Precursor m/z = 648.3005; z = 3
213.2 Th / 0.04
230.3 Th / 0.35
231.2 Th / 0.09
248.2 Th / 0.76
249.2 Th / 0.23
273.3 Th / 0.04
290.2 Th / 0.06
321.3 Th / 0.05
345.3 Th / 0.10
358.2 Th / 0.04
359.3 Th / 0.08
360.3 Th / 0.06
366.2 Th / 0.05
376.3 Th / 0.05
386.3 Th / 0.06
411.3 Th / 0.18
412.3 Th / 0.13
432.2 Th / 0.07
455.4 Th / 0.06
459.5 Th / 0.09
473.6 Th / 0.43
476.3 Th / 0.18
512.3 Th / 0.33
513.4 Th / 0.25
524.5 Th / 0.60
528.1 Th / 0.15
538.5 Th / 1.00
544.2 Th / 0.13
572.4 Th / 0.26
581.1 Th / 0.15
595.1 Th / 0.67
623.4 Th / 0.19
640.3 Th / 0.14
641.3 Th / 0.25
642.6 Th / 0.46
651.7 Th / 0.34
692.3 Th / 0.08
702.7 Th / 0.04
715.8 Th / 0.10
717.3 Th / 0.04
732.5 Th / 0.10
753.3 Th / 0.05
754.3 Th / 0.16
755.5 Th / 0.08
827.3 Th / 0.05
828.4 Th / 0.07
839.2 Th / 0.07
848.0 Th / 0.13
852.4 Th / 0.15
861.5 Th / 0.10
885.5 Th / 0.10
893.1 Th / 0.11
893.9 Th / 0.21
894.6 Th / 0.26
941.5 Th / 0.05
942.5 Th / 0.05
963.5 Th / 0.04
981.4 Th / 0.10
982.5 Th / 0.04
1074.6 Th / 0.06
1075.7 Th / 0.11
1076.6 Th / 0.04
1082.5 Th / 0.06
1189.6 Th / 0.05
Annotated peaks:
- 642.6: precursor-H2O+++
- 572.4: b4
- 476.3: y4
- 852.4: y7
- 732.5: b5
- 981.4: y8
- 345.3: y3
- 861.5: b6
- 692.3: y6
- 828.4: b13++
- 1082.5: y9
- 455.4: b3-H2O
- 386.3: b2
- 358.2: a2
- 963.5: y8-H2O
- 982.5: y8 iso1
Best match: (tmt)-GVSVC(cam)ETEC(cam)TDMGLR (99%)
PTMs: a TMT 6/10/11-plex tag on the N-terminus, carbamidomethylation on C5 and carbamidomethylation on C9 | Calculated mass: 1941.8797 Da | Precursor mass error: -0.0 ppm | Bond coverage: 10 of 14 | From protein: Mitochondrial amidoxime reducing component 2 (Mtarc2, Q922Q1) | Location: 70-84 | Species: Mus musculus | Precursor neutral mass: 1941.880 Da

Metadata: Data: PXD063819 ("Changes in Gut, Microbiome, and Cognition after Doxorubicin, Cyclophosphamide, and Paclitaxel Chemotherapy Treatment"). Taxon: Mus musculus. Protein reduced, alkylated, chloroform/methanol extracted, trypsin digested, TMT 10-plex labelled and pooled; high-pH reversed-phase fractionation into 18 super-fractions; nanoLC C18 on Orbitrap Eclipse with SPS-MS3 reporter quantification. Cleavage enzyme: trypsin. Run on Orbitrap Eclipse. Low-resolution MS/MS; allow 0.5 m/z on fragment masses.